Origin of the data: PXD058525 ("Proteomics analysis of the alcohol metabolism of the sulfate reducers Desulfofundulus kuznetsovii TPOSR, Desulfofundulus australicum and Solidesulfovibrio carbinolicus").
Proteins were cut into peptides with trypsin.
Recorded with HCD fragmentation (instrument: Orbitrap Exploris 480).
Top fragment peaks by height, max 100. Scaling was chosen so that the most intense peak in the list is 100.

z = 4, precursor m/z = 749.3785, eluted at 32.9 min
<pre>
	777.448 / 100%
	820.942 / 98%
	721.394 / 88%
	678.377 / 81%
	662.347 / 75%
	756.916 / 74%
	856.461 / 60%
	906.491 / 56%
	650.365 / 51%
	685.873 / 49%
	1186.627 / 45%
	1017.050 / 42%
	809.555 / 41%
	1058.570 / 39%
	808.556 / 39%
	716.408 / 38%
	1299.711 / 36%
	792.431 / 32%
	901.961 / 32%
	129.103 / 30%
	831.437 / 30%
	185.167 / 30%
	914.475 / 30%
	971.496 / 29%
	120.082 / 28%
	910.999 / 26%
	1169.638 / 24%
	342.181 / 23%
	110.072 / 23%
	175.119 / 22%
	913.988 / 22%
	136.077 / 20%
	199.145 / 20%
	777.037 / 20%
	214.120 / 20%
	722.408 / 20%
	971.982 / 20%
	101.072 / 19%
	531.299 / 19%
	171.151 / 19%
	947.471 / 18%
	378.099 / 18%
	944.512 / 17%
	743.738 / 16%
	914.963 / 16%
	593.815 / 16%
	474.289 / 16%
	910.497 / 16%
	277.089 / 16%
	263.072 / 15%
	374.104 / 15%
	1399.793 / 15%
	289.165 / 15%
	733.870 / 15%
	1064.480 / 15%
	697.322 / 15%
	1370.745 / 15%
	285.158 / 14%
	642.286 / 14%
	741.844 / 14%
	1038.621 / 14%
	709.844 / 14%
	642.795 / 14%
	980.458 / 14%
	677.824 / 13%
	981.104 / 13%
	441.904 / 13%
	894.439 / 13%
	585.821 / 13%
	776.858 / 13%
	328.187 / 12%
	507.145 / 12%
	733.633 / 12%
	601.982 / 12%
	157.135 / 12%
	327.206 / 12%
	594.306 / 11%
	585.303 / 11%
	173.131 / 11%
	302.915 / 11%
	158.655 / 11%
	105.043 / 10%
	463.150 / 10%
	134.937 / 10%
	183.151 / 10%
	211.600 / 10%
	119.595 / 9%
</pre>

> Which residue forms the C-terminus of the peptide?
Arginine (R)

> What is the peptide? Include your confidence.
LRGFGFVEM[Oxidation]DDAGAAAAIQNLDGKELGGR
Confidence: secure, 99%

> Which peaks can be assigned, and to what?
101.072: immonium Q
120.082: immonium F
175.119: y1
214.120: AAA internal
263.072: M[Oxidation]D internal
277.089: EM[Oxidation] internal
285.158: AAAA internal
289.165: y3
327.206: AAAI internal
378.099: M[Oxidation]DD internal
474.289: b4
507.145: EM[Oxidation]DD internal
531.299: b5
585.303: y11-NH3^2+
593.815: y11^2+
642.286: b11^2+
650.365: y12^2+
677.824: b12^2+
678.377: b6
685.873: y13^2+
697.322: b13-H2O^2+
716.408: y7
721.394: y14^2+
741.844: b14^2+
756.916: y15^2+
777.448: b7
792.431: y16^2+
820.942: y17^2+
831.437: y8
856.461: y18^2+
906.491: b8
913.988: y19^2+
944.512: y9
971.496: y20^2+
1058.570: y10
1186.627: y11
1299.711: y12
1370.745: y13

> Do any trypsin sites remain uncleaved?
2, after R2 and K24.